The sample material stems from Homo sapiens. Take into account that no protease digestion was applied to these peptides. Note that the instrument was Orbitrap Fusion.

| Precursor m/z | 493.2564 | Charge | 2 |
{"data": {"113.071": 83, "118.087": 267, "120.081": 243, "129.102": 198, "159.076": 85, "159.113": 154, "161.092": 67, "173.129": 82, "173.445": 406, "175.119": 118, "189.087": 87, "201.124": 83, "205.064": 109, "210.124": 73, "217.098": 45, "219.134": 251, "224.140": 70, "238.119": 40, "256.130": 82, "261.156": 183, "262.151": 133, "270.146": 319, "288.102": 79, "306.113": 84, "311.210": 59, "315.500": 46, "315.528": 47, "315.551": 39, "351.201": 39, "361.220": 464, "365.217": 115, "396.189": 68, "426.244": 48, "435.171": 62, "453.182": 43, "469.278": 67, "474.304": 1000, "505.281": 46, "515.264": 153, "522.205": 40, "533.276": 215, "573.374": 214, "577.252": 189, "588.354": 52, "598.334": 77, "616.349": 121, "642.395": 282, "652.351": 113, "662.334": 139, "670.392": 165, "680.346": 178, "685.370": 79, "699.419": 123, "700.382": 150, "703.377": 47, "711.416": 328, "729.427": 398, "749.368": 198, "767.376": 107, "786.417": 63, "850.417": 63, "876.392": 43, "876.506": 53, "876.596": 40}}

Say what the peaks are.
y1 at 118.09 | y2 at 219.13 | b5 at 533.28 | b6 at 680.35 | b7 at 767.38 | y2-H2O at 201.12 | b3-CH4SO at 311.21 | b5-CH4SO at 469.28 | b5-H2O at 515.26 | b6-CH4SO at 616.35 | b6-H2O at 662.33 | b7-CH4SO at 703.38 | b7-H2O at 749.37 | b8-H2O at 850.42 | a5 at 505.28 | a6 at 652.35 | int M[Oxidation]GT-H2O at 288.10 | int M[Oxidation]GT at 306.11 | int M[Oxidation]GTF at 453.18 | imm(F) at 120.08

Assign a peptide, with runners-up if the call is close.
1. KVM[Oxidation]GTFSTV (prob. 99%)